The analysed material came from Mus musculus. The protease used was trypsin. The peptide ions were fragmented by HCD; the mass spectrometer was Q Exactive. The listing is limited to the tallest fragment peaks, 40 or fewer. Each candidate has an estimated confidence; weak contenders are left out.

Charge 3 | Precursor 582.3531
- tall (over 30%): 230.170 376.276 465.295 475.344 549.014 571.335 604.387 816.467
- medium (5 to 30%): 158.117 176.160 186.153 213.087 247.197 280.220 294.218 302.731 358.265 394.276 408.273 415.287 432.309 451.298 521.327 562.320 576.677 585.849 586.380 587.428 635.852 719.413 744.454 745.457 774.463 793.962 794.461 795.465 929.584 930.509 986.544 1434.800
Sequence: [TMT6plex]-K[TMT6plex]K[Succinyl]NPDEVK[TMT6plex], fairly confident, 90%
Calculated monoisotopic mass: 1744.0339 Da; Error: +2.0 ppm; Intensity explained: 59%; Backbone bonds with an ion: 7 of 7; Protein's organism: Mus musculus; Residues whose order the peaks leave open: none
Matched peaks: internal PD 213.087; intact tag 230.170; b1²⁺ 294.218; y1-H2O 358.265; y1 376.276; b2²⁺ 408.273; b3²⁺ 465.295; y2 475.344; b5²⁺ 571.335; p-NH3³⁺ 576.677; y3-H2O 586.380; b1 587.428; y3 604.387; b6²⁺ 635.852; y4 719.413; y5 816.467; b3 929.584; y6 930.509